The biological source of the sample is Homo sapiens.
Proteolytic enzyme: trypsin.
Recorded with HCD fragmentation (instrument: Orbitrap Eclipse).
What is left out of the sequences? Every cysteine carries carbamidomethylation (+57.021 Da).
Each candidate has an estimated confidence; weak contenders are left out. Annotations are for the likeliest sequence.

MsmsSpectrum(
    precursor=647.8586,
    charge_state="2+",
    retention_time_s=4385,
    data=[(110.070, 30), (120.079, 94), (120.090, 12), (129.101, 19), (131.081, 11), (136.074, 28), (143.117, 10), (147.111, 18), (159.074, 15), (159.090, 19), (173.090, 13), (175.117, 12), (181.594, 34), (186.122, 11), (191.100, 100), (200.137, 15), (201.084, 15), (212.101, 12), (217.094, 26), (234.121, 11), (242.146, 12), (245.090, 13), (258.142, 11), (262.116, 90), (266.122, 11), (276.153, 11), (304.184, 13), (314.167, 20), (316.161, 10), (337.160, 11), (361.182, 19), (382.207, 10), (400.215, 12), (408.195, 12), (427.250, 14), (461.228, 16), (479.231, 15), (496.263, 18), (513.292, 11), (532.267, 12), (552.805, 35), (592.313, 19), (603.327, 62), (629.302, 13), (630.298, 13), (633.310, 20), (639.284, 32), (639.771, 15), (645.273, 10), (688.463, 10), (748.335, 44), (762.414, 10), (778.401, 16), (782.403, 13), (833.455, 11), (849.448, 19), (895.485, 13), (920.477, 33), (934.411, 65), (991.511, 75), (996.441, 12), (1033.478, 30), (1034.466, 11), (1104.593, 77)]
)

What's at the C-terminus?
The residue is alanine (A).

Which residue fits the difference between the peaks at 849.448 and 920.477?
With a residue mass of 71.037, alanine (A) matches the gap of 71.029.

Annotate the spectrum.
191.100	y(2) +TA
304.184	y(3) +I
782.403	y(9)
895.485	y(10) +L
159.074	b(2) +AS
400.215	b(5) +AGL
513.292	b(6) +L
778.401	b(9) +GAH
849.448	b(10) +A
920.477	b(11) +A
991.511	b(12) +A
496.263	b(12)(2+)
1104.593	b(13) +I
552.805	b(13)(2+)
603.327	b(14)(2+) +T
173.090	y(2)-H2O
212.101	b(3)-H2O
382.207	b(5)-H2O
131.081	a(2)
242.146	AGL internal
266.122	GAH internal
337.160	GAHA internal
110.070	imm(H)

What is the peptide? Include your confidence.
ASAGLLGAHAAAITA (99%)

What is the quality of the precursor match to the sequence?
The computed m/z is 647.8593; the error is therefore -1.1 ppm.

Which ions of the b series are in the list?
b2, b5, b6, b9, b10, b11, b12, b13 and b14.

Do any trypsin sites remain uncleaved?
Zero.